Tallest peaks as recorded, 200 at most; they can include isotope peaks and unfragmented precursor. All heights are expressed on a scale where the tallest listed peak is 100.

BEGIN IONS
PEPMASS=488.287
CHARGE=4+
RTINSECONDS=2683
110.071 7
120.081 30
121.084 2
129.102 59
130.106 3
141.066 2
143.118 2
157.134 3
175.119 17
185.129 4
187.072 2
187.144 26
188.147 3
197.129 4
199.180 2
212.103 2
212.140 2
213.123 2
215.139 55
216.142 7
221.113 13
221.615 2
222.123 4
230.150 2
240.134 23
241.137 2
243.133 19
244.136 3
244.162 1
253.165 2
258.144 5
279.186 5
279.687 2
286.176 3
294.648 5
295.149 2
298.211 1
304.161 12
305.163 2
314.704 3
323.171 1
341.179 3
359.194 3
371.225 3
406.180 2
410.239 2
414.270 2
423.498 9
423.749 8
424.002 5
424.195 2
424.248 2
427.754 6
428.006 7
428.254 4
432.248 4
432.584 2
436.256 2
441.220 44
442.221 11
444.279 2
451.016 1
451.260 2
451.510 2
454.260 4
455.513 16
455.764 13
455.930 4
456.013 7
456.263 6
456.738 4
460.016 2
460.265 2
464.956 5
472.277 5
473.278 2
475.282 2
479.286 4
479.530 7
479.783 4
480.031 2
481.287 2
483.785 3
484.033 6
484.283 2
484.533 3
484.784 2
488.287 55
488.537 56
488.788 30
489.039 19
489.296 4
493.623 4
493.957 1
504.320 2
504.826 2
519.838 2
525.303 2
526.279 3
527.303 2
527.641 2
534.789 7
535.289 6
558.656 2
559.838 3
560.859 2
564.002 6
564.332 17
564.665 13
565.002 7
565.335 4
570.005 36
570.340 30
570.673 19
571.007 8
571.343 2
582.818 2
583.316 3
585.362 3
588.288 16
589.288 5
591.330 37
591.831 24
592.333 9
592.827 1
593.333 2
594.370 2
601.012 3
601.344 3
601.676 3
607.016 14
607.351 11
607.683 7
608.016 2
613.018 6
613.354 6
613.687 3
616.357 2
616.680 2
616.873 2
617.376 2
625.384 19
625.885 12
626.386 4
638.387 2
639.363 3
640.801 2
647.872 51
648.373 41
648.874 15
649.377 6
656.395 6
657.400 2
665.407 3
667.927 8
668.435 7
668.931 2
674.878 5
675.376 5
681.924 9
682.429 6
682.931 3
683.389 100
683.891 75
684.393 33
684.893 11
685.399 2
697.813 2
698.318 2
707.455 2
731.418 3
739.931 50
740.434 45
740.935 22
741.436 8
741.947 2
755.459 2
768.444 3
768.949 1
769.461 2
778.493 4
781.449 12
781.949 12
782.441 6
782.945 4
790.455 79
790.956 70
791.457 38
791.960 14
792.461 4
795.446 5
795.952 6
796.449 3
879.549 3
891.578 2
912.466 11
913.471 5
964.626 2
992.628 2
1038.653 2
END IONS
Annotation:
y(1) +R	175.119
y(2) +E	304.161
y(3) +H	441.220
y(3)++	221.113
y(4) +F	588.288
y(4)++	294.648
y(7) +PNL	912.466
y(7)++	456.738
y(8)++ +R	534.789
y(9)++ +L	591.330
y(10)++ +L	647.872
y(10)+++	432.248
y(11)++ +A	683.389
y(11)+++	455.930
y(12)++ +L	739.931
y(12)+++	493.623
y(13)++ +T	790.455
y(13)+++	527.303
y(14)+++ +K	570.005
y(14)++++	427.754
y(15)+++ +E	613.018
y(15)++++	460.016
b(2) +LE	243.133
b(3) +K	371.225
b(4) +T	472.277
b(5) +L	585.362
b(6) +A	656.395
b(9)++ +LLR	519.838
b(11)++ +PN	625.384
b(12)++ +L	681.924
b(13)++ +F	755.459
y(3)-NH3	424.195
y(8)-NH3++	526.279
y(9)-NH3++	582.818
y(11)-NH3++	674.878
y(12)-NH3++	731.418
y(13)-H2O++	781.449
b(4)-H2O	454.260
b(6)-H2O	638.387
b(11)-NH3++	616.873
a(2)	215.139
a(4)	444.279
precursor-H2O++++	483.785
precursor-NH3++++	484.033
precursor++++	488.287
LA-CO internal	157.134
LA internal	185.129
PN internal	212.103
KT-H2O internal	212.140
KT internal	230.150
EK-H2O internal	240.134
EK internal	258.144
TLA internal	286.176
LAL internal	298.211
EKT-H2O internal	341.179
EKT internal	359.194
KTLA internal	414.270
LRPN internal	481.287
imm H	110.071
imm F	120.081
imm F 13C	121.084
a(2) 13C	216.142
y(3)++ 13C	221.615
EK-H2O internal 13C	241.137
b(2) 13C	244.136
y(4)++ 13C	295.149
y(2) 13C	305.163
y(14)++++ 13C	428.006
y(14)++++ 13C2	428.254
y(10)+++ 13C	432.584
y(3) 13C	442.221
y(15)++++ 13C	460.265
b(4) 13C	473.278
precursor-NH3++++ 13C	484.283
precursor-NH3++++ 13C2	484.533
precursor-NH3++++ 13C3	484.784
precursor++++ 13C	488.537
precursor++++ 13C2	488.788
precursor++++ 13C3	489.039
y(12)+++ 13C	493.957
y(13)+++ 13C	527.641
y(8)++ 13C	535.289
y(14)+++ 13C	570.340
y(14)+++ 13C2	570.673
y(14)+++ 13C3	571.007
y(9)-NH3++ 13C	583.316
y(4) 13C	589.288
y(9)++ 13C	591.831
y(9)++ 13C2	592.333
y(15)+++ 13C	613.354
y(15)+++ 13C2	613.687
b(11)-NH3++ 13C	617.376
b(11)++ 13C	625.885
b(11)++ 13C2	626.386
y(10)++ 13C	648.373
y(10)++ 13C2	648.874
y(10)++ 13C3	649.377
b(6) 13C	657.400
y(11)-NH3++ 13C	675.376
b(12)++ 13C	682.429
b(12)++ 13C2	682.931
y(11)++ 13C	683.891
y(11)++ 13C2	684.393
y(11)++ 13C3	684.893
y(12)++ 13C	740.434
y(12)++ 13C2	740.935
y(12)++ 13C3	741.436
y(13)-H2O++ 13C	781.949
y(13)++ 13C	790.956
y(13)++ 13C2	791.457
y(13)++ 13C3	791.960
y(7) 13C	913.471
Peptide matches:
#1 LEKTLALLRPNLFHER, secure, 99%
Modified residues: none | Monoisotopic mass: 1949.1211 Da | Bonds covered: 14 of 15 | Source protein: Thioredoxin domain-containing protein 3 (NME8, Q8N427) | Organism: Homo sapiens

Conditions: Origin (species): Homo sapiens. Digestion of the proteins employed trypsin. How were the ions fragmented? By HCD.